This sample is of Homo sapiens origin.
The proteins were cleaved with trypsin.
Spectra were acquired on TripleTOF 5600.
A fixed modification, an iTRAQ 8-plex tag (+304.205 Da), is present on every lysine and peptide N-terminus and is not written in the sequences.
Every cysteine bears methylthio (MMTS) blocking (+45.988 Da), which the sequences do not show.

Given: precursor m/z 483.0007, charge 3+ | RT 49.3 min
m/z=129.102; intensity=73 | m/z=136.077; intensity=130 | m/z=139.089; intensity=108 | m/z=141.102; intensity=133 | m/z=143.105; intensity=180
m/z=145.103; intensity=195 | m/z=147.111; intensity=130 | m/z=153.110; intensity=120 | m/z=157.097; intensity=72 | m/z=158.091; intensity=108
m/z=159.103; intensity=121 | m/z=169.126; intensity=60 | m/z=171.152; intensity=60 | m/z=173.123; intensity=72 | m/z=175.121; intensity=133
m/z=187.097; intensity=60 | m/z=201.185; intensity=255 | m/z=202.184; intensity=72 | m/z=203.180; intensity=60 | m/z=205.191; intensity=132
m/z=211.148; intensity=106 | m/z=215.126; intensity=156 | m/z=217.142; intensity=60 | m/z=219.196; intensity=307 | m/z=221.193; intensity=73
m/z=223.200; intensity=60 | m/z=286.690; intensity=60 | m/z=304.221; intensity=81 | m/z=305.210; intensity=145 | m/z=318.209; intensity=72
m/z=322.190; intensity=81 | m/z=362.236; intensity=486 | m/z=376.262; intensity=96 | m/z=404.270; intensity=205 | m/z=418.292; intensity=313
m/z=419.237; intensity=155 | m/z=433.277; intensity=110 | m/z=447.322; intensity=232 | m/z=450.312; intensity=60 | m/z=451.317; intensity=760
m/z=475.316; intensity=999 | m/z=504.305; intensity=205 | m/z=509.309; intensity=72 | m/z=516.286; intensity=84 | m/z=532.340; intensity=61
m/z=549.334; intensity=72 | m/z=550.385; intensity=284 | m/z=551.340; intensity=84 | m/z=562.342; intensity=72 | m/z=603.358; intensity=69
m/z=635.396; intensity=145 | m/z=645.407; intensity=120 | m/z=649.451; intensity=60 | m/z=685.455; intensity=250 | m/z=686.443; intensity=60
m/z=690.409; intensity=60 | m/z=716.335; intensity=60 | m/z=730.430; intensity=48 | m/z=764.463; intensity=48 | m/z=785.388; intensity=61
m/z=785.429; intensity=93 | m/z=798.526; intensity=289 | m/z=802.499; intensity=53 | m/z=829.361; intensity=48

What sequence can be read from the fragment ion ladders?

Since the precursor at m/z 483.0007 has charge 3+, its neutral mass is 1445.980 Da.

Reading the y ions from the C-terminus, with water plus a proton (19.018) as the start:
y1 451.317: +432.299 = K(+304.21)
y2 550.385: +99.068 = V
y3 649.451: +99.066 = V
Step from the final y ion to the whole peptide (MH+): 797.54 = an unresolved gap

From the N-terminus, the b series, with one proton (1.007) as its origin:
b1 362.236: +361.229 = G with the terminal +304.21
b2 475.316: +113.080 = L/I
b4 685.455: +210.139 = a mass that would fit L/I + P
b5 798.526: +113.071 = L/I
Gap from the last b ion to MH+ - H2O: 630.45 = an unresolved gap

From these steps alone: GL<gap 210.139>LVVK. Read L as L or I.

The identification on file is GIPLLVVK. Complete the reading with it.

PL weighs 210.137, for the gap of 210.139.
Whole peptide: calculated 1445.979 Da, measured 1445.980.

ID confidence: 99%
Annotation: 305.210 [intact tag] | 362.236 [b1] | 447.322 [a2] | 451.317 [y1] | 475.316 [b2] | 550.385 [y2] | 649.451 [y3] | 685.455 [b4] | 798.526 [b5]